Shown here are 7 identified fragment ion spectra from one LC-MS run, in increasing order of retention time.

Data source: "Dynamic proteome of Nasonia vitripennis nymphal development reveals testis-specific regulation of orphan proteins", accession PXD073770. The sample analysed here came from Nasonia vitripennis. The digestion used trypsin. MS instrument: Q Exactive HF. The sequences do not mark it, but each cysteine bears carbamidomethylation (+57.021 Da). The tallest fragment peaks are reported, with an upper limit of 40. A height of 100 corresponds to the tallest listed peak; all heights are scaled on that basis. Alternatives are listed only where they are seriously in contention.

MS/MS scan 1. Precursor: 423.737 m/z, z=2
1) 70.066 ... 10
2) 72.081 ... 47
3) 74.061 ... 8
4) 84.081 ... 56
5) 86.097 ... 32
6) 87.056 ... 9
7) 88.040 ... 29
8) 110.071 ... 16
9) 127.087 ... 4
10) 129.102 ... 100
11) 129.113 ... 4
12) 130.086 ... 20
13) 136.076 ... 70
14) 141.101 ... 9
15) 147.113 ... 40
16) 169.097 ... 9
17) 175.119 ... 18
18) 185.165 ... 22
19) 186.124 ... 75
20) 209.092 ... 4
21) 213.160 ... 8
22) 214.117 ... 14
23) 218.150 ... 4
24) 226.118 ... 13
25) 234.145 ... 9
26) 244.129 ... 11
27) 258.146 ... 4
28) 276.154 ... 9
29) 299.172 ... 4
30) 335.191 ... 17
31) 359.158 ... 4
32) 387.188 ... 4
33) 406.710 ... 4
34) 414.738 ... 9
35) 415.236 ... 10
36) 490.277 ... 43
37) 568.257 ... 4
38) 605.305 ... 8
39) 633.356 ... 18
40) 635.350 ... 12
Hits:
* NVNAITSK, probability 95%
Calculated monoisotopic mass: 845.4607 Da
Assigned peaks:
1) 70.066 ... 10 ?
2) 72.081 ... 47 immonium V
3) 74.061 ... 8 immonium T
4) 84.081 ... 56 immonium K-NH3
5) 86.097 ... 32 immonium L/I
6) 87.056 ... 9 a1
7) 88.040 ... 29 ?
8) 110.071 ... 16 ?
9) 127.087 ... 4 ?
10) 129.102 ... 100 y1-H2O
11) 129.113 ... 4 ?
12) 130.086 ... 20 y1-NH3
13) 136.076 ... 70 ?
14) 141.101 ... 9 ?
15) 147.113 ... 40 y1
16) 169.097 ... 9 ?
17) 175.119 ... 18 ?
18) 185.165 ... 22 ?
19) 186.124 ... 75 a2
20) 209.092 ... 4 ?
21) 213.160 ... 8 ?
22) 214.117 ... 14 b2
23) 218.150 ... 4 ?
24) 226.118 ... 13 ?
25) 234.145 ... 9 y2
26) 244.129 ... 11 ?
27) 258.146 ... 4 ?
28) 276.154 ... 9 ?
29) 299.172 ... 4 NAI internal
30) 335.191 ... 17 y3
31) 359.158 ... 4 ?
32) 387.188 ... 4 ?
33) 406.710 ... 4 ?
34) 414.738 ... 9 ?
35) 415.236 ... 10 ?
36) 490.277 ... 43 ?
37) 568.257 ... 4 ?
38) 605.305 ... 8 ?
39) 633.356 ... 18 y6
40) 635.350 ... 12 ?

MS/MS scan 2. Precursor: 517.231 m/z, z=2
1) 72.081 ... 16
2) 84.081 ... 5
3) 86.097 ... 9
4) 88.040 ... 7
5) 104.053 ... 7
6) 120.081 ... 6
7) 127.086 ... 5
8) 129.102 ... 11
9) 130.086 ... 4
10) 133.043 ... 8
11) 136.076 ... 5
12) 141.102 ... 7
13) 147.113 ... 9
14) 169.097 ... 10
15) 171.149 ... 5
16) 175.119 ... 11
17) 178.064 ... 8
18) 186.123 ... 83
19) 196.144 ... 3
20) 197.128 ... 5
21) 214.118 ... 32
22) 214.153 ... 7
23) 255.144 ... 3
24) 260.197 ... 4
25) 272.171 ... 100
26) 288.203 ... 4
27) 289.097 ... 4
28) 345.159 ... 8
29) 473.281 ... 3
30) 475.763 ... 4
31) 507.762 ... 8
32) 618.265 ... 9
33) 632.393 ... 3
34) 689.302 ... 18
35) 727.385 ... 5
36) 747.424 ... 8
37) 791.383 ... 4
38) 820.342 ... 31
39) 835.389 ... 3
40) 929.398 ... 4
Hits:
* NVMAACDPR, probability 99%
Calculated monoisotopic mass: 1032.4481 Da
Assigned peaks:
1) 72.081 ... 16 immonium V
2) 84.081 ... 5 ?
3) 86.097 ... 9 ?
4) 88.040 ... 7 immonium D
5) 104.053 ... 7 immonium M
6) 120.081 ... 6 ?
7) 127.086 ... 5 ?
8) 129.102 ... 11 ?
9) 130.086 ... 4 ?
10) 133.043 ... 8 immonium C(cam)
11) 136.076 ... 5 ?
12) 141.102 ... 7 ?
13) 147.113 ... 9 ?
14) 169.097 ... 10 ?
15) 171.149 ... 5 ?
16) 175.119 ... 11 y1
17) 178.064 ... 8 ?
18) 186.123 ... 83 a2
19) 196.144 ... 3 ?
20) 197.128 ... 5 ?
21) 214.118 ... 32 b2
22) 214.153 ... 7 ?
23) 255.144 ... 3 y2-NH3
24) 260.197 ... 4 ?
25) 272.171 ... 100 y2
26) 288.203 ... 4 ?
27) 289.097 ... 4 ?
28) 345.159 ... 8 b3
29) 473.281 ... 3 ?
30) 475.763 ... 4 ?
31) 507.762 ... 8 ?
32) 618.265 ... 9 y5
33) 632.393 ... 3 ?
34) 689.302 ... 18 y6
35) 727.385 ... 5 ?
36) 747.424 ... 8 ?
37) 791.383 ... 4 ?
38) 820.342 ... 31 y7
39) 835.389 ... 3 ?
40) 929.398 ... 4 ?

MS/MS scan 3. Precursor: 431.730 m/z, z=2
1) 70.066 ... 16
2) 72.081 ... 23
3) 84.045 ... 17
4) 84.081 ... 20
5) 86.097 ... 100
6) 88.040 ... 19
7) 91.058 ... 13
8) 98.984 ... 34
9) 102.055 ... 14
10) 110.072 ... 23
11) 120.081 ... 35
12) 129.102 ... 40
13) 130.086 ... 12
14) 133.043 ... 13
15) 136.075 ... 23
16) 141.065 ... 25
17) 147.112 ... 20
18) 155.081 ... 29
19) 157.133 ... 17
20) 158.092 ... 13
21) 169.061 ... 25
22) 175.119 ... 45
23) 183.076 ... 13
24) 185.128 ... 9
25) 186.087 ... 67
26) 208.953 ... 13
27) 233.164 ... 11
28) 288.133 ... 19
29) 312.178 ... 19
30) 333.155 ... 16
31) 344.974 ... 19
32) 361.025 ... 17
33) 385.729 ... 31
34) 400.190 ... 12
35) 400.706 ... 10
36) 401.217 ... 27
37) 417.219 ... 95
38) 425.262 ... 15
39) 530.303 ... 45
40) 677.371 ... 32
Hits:
* ANFINQR, probability 99%
Calculated monoisotopic mass: 861.4457 Da
Assigned peaks:
1) 70.066 ... 16 ?
2) 72.081 ... 23 ?
3) 84.045 ... 17 immonium Q-NH3
4) 84.081 ... 20 ?
5) 86.097 ... 100 immonium L/I
6) 88.040 ... 19 ?
7) 91.058 ... 13 ?
8) 98.984 ... 34 ?
9) 102.055 ... 14 ?
10) 110.072 ... 23 ?
11) 120.081 ... 35 immonium F
12) 129.102 ... 40 ?
13) 130.086 ... 12 ?
14) 133.043 ... 13 ?
15) 136.075 ... 23 ?
16) 141.065 ... 25 ?
17) 147.112 ... 20 ?
18) 155.081 ... 29 ?
19) 157.133 ... 17 ?
20) 158.092 ... 13 a2
21) 169.061 ... 25 b2-NH3
22) 175.119 ... 45 y1
23) 183.076 ... 13 ?
24) 185.128 ... 9 ?
25) 186.087 ... 67 b2
26) 208.953 ... 13 ?
27) 233.164 ... 11 ?
28) 288.133 ... 19 ?
29) 312.178 ... 19 ?
30) 333.155 ... 16 b3
31) 344.974 ... 19 ?
32) 361.025 ... 17 ?
33) 385.729 ... 31 ?
34) 400.190 ... 12 y3-NH3
35) 400.706 ... 10 ?
36) 401.217 ... 27 ?
37) 417.219 ... 95 y3
38) 425.262 ... 15 ?
39) 530.303 ... 45 y4
40) 677.371 ... 32 y5

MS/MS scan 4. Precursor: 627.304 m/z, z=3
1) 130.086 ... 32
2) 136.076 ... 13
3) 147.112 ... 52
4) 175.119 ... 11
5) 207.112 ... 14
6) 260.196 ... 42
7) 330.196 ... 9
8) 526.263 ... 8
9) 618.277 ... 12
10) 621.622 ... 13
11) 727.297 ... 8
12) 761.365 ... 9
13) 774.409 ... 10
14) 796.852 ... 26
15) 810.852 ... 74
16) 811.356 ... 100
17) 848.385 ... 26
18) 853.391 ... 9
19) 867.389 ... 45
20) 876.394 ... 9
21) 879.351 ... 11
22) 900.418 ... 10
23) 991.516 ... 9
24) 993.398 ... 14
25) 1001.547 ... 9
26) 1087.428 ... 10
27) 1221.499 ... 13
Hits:
* SFDRDNSGNIDRNELK, probability 90%
Calculated monoisotopic mass: 1878.8820 Da
Assigned peaks:
1) 130.086 ... 32 y1-NH3
2) 136.076 ... 13 ?
3) 147.112 ... 52 y1
4) 175.119 ... 11 ?
5) 207.112 ... 14 a2
6) 260.196 ... 42 y2
7) 330.196 ... 9 y5++
8) 526.263 ... 8 ?
9) 618.277 ... 12 ?
10) 621.622 ... 13 precursor-NH3+++
11) 727.297 ... 8 ?
12) 761.365 ... 9 ?
13) 774.409 ... 10 y6
14) 796.852 ... 26 ?
15) 810.852 ... 74 b14++
16) 811.356 ... 100 b14++ isotope
17) 848.385 ... 26 ?
18) 853.391 ... 9 ?
19) 867.389 ... 45 b15++
20) 876.394 ... 9 ?
21) 879.351 ... 11 b8
22) 900.418 ... 10 ?
23) 991.516 ... 9 ?
24) 993.398 ... 14 b9
25) 1001.547 ... 9 y8
26) 1087.428 ... 10 ?
27) 1221.499 ... 13 b11

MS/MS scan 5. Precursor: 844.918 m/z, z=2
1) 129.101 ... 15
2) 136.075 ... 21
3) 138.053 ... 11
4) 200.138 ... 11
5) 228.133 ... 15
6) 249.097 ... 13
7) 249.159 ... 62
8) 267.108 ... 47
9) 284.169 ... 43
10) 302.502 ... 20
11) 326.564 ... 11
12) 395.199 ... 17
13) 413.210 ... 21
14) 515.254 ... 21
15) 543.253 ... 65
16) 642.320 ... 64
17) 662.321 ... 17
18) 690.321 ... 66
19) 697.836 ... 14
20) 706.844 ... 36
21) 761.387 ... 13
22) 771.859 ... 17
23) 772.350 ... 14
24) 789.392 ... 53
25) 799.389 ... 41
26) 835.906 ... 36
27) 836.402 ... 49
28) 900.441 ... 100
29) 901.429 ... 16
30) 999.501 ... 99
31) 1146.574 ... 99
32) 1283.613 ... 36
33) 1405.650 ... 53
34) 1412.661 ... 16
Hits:
* YIEHFVTGSLEEHK, probability 99%
Calculated monoisotopic mass: 1687.8206 Da
Assigned peaks:
1) 129.101 ... 15 y1-H2O
2) 136.075 ... 21 immonium Y
3) 138.053 ... 11 ?
4) 200.138 ... 11 ?
5) 228.133 ... 15 ?
6) 249.097 ... 13 EH-H2O internal
7) 249.159 ... 62 a2
8) 267.108 ... 47 EH internal
9) 284.169 ... 43 y2
10) 302.502 ... 20 ?
11) 326.564 ... 11 ?
12) 395.199 ... 17 y3-H2O
13) 413.210 ... 21 y3
14) 515.254 ... 21 a4
15) 543.253 ... 65 b4
16) 642.320 ... 64 y11++
17) 662.321 ... 17 a5
18) 690.321 ... 66 b5
19) 697.836 ... 14 y12-H2O++
20) 706.844 ... 36 y12++
21) 761.387 ... 13 ?
22) 771.859 ... 17 b13++
23) 772.350 ... 14 ?
24) 789.392 ... 53 b6
25) 799.389 ... 41 y7
26) 835.906 ... 36 precursor-H2O++
27) 836.402 ... 49 precursor-NH3++
28) 900.441 ... 100 y8
29) 901.429 ... 16 ?
30) 999.501 ... 99 y9
31) 1146.574 ... 99 y10
32) 1283.613 ... 36 y11
33) 1405.650 ... 53 b12
34) 1412.661 ... 16 y12

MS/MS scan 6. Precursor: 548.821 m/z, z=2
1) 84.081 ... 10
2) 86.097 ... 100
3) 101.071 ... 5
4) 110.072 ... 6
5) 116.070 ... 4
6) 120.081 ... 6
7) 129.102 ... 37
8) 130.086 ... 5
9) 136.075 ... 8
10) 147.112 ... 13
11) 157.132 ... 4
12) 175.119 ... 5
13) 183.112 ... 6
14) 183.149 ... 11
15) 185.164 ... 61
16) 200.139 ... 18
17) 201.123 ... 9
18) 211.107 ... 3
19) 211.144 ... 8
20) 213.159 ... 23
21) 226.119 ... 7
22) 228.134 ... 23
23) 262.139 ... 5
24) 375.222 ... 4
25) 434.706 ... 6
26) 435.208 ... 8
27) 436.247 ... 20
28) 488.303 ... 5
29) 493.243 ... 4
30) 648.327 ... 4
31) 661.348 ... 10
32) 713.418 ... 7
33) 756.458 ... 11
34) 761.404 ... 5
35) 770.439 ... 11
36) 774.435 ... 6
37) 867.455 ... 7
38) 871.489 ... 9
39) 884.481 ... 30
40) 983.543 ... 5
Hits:
* IVNGPQILDK, probability 99%
Calculated monoisotopic mass: 1095.6288 Da
Assigned peaks:
1) 84.081 ... 10 immonium K-NH3
2) 86.097 ... 100 immonium L/I
3) 101.071 ... 5 immonium Q
4) 110.072 ... 6 ?
5) 116.070 ... 4 ?
6) 120.081 ... 6 ?
7) 129.102 ... 37 y1-H2O
8) 130.086 ... 5 y1-NH3
9) 136.075 ... 8 ?
10) 147.112 ... 13 y1
11) 157.132 ... 4 ?
12) 175.119 ... 5 ?
13) 183.112 ... 6 ?
14) 183.149 ... 11 ?
15) 185.164 ... 61 a2
16) 200.139 ... 18 ?
17) 201.123 ... 9 ?
18) 211.107 ... 3 ?
19) 211.144 ... 8 ?
20) 213.159 ... 23 b2
21) 226.119 ... 7 PQ internal
22) 228.134 ... 23 ?
23) 262.139 ... 5 y2
24) 375.222 ... 4 y3
25) 434.706 ... 6 ?
26) 435.208 ... 8 ?
27) 436.247 ... 20 ?
28) 488.303 ... 5 y4
29) 493.243 ... 4 ?
30) 648.327 ... 4 ?
31) 661.348 ... 10 ?
32) 713.418 ... 7 y6
33) 756.458 ... 11 ?
34) 761.404 ... 5 ?
35) 770.439 ... 11 y7
36) 774.435 ... 6 ?
37) 867.455 ... 7 y8-NH3
38) 871.489 ... 9 ?
39) 884.481 ... 30 y8
40) 983.543 ... 5 y9

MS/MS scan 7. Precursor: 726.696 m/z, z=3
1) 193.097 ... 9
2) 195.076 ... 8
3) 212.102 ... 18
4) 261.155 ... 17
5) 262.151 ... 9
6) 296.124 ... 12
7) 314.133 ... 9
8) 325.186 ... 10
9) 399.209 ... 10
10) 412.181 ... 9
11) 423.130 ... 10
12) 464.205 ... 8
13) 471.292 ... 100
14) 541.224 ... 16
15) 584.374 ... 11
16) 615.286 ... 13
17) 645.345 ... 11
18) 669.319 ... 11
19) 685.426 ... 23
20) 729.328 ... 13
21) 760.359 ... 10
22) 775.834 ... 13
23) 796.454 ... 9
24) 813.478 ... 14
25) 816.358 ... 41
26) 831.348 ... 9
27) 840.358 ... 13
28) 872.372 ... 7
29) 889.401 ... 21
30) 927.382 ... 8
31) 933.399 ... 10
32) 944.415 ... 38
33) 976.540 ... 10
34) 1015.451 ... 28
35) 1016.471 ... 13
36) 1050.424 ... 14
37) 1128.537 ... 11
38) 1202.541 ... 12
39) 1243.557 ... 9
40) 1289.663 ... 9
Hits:
* GYKPANEEPSEYQTIPLNK, probability 99%
Calculated monoisotopic mass: 2177.0641 Da
Assigned peaks:
1) 193.097 ... 9 a2
2) 195.076 ... 8 ?
3) 212.102 ... 18 ?
4) 261.155 ... 17 y2
5) 262.151 ... 9 ?
6) 296.124 ... 12 EPS-H2O internal
7) 314.133 ... 9 EPS internal
8) 325.186 ... 10 PLN internal
9) 399.209 ... 10 ?
10) 412.181 ... 9 PANE internal
11) 423.130 ... 10 ?
12) 464.205 ... 8 ?
13) 471.292 ... 100 y4
14) 541.224 ... 16 PANEE internal
15) 584.374 ... 11 y5
16) 615.286 ... 13 ?
17) 645.345 ... 11 y11++
18) 669.319 ... 11 ?
19) 685.426 ... 23 y6
20) 729.328 ... 13 ?
21) 760.359 ... 10 b7
22) 775.834 ... 13 ?
23) 796.454 ... 9 y7-NH3
24) 813.478 ... 14 y7
25) 816.358 ... 41 ?
26) 831.348 ... 9 ?
27) 840.358 ... 13 ?
28) 872.372 ... 7 b8-NH3
29) 889.401 ... 21 b8
30) 927.382 ... 8 ?
31) 933.399 ... 10 ?
32) 944.415 ... 38 ?
33) 976.540 ... 10 y8
34) 1015.451 ... 28 ?
35) 1016.471 ... 13 b18++
36) 1050.424 ... 14 ?
37) 1128.537 ... 11 ?
38) 1202.541 ... 12 b11
39) 1243.557 ... 9 ?
40) 1289.663 ... 9 y11
Likely also present: NPTSVECFDLAQSNSEHSR [z=3] - 212.102 b2, 262.151 y2, 399.209 y3, 615.286 y5, 729.328 y6, 816.358 y7, 944.415 y8, 1015.451 y9, 1128.537 y10, 1243.557 y11